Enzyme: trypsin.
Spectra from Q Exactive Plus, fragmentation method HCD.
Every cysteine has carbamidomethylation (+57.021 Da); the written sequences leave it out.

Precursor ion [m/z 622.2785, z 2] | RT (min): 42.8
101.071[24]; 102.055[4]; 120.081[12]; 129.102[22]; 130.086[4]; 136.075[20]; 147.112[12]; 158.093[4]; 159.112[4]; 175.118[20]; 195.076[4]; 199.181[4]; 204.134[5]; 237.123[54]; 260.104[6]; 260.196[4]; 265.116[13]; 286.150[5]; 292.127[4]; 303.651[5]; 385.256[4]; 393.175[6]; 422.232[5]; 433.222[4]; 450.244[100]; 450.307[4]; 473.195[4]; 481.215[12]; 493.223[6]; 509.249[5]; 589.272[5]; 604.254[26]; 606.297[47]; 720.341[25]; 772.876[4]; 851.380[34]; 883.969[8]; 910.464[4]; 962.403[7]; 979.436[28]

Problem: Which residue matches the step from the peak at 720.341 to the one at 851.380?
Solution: The interval measures 131.039 and matches methionine (M), residue mass 131.040.

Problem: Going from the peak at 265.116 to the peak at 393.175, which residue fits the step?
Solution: The gap amounts to 128.059; the matching residue is glutamine (Q) at residue mass 128.059.

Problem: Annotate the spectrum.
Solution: immonium Q = 101.07; immonium Y = 136.08; y1-NH3 = 158.09; y1 = 175.12; a2 = 237.12; internal-QM = 260.10; b2 = 265.12; internal-YQ = 292.13; y5++ = 303.65; b3 = 393.18; y4 = 509.25; y5-NH3 = 589.27; y5 = 606.30; y6 = 720.34; y7 = 851.38; y8-NH3 = 962.40; y8 = 979.44

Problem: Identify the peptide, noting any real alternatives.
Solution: TYQMNPGNYR
Confidence in the match: 99%
Other contenders: nothing close